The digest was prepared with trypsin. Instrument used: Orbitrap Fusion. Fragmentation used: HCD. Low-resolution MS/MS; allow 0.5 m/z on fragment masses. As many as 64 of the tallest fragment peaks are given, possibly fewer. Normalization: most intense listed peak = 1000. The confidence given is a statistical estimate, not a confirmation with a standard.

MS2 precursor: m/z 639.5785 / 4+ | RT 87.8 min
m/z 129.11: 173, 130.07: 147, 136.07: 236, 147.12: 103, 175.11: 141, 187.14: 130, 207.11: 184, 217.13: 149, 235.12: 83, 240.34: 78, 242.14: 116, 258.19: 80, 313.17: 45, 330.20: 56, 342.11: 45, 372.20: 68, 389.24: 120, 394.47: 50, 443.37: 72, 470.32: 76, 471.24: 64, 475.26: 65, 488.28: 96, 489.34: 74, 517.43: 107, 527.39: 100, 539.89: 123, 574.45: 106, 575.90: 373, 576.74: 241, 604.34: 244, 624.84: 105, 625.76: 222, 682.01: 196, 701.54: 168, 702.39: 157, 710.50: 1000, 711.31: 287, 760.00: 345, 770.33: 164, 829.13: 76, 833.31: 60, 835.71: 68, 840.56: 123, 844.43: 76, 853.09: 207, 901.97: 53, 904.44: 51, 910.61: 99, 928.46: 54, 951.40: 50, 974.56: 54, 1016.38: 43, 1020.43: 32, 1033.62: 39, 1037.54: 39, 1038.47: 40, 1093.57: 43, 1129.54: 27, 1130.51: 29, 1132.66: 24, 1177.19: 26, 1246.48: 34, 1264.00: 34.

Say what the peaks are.
175.11 [y1+], 394.47 [y6++], 1033.62 [y8+], 517.43 [y8++], 574.45 [y9++], 624.84 [y10++], 682.01 [y11++], 710.50 [y12++], 760.00 [y13++], 853.09 [y15++], 910.61 [y16++], 242.14 [b2+], 389.24 [b3+], 488.28 [b4+], 1037.54 [b9+], 313.17 [y2-H2O+], 770.33 [y6-NH3+], 1129.54 [y9-H2O+], 1130.51 [y9-NH3+], 701.54 [y12-H2O++], 372.20 [b3-NH3+], 470.32 [b4-H2O+], 1020.43 [b9-NH3+]

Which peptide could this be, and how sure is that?
QLFVFTDGEVGNTNFVIDEVRR, probability 99%

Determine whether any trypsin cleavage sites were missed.
Uncut after R21; total 1.

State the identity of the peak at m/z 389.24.
The peak at m/z 389.24 belongs to b3+, i.e. the first 3 residues (QLF), charge 1+.